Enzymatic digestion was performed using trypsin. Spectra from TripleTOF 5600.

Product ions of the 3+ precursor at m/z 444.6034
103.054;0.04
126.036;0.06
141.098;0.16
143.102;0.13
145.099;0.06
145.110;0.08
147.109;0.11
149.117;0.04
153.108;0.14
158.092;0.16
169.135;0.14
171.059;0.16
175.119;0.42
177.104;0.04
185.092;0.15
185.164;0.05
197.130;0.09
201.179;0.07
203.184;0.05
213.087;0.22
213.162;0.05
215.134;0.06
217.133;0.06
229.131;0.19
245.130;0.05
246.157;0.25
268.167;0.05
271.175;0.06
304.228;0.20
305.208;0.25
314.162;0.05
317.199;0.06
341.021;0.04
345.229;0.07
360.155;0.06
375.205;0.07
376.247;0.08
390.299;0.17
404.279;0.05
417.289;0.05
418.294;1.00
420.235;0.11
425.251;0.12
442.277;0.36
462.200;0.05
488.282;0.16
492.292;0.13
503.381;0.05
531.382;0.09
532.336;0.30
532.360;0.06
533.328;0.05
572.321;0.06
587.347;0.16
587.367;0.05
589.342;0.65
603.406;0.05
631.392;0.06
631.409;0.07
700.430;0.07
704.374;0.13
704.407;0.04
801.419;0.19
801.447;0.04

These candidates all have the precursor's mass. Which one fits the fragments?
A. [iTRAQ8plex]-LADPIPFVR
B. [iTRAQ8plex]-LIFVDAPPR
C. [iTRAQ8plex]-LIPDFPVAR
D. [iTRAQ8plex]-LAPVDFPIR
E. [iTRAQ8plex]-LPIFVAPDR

[iTRAQ8plex]-LIPDFPVAR, choice C. The b and y ion matches total 3 for A, 4 for B, 9 for C, 2 for D and 3 for E.

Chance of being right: 99%
Fragment annotation: 418.294 = b1, 589.342 = y5, 175.119 = y1, 442.277 = y4, 246.157 = y2, 213.087 = internal PD, 801.419 = y7, 229.131 = y2-NH3, 390.299 = a1, 158.092 = y1-NH3, 185.092 = internal PD-CO, 169.135 = internal PV-CO, 704.374 = y6, 425.251 = y4-NH3, 197.130 = internal PV, 531.382 = b2, 345.229 = y3, 572.321 = y5-NH3, 360.155 = internal PDF, 217.133 = internal FP-CO, 503.381 = a2, 268.167 = internal PVA, 245.130 = internal FP